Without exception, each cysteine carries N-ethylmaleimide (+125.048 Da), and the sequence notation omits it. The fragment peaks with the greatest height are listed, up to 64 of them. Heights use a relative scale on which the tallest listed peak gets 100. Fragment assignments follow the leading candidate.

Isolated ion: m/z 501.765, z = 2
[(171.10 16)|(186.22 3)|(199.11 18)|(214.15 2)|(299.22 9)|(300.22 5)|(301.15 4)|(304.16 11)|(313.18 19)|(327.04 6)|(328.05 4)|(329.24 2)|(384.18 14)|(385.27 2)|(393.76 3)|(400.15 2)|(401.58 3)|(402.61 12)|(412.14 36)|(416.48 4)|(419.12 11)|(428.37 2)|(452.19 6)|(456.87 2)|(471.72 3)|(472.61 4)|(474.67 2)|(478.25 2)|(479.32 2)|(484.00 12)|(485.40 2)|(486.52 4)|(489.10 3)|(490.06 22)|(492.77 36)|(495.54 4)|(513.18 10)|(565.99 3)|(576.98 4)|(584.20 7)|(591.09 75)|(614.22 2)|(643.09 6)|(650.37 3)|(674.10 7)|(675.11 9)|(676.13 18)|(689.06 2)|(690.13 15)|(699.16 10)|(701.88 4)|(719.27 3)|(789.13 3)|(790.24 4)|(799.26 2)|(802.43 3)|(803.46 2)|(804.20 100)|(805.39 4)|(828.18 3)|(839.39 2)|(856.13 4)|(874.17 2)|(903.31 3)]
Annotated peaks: 304.16 y2 +ER; 419.12 y3 +D; 490.06 y4 +A; 591.09 y5 +T; 690.13 y6 +V; 804.20 y7 +N; 402.61 y7^2+; 903.31 y8 +V; 199.11 b2 +VV; 313.18 b3 +N; 412.14 b4 +V; 513.18 b5 +T; 584.20 b6 +A; 699.16 b7 +D; 828.18 b8 +E; 171.10 a2; 384.18 a4; 492.77 parent-18^2+; 805.39 y7 13C
Best candidate: VVNVTADER (0.99)
Molecular formula: C41H71N13O16 | Theoretical neutral mass: 1001.5142 Da | Matched intensity: 70% | Order not fixed by the main ion series: none

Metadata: Enzyme used for proteolysis: trypsin. Acquisition details: instrument Orbitrap Fusion Lumos, fragmentation CID. The fragment scans are low resolution (about ±0.5 m/z).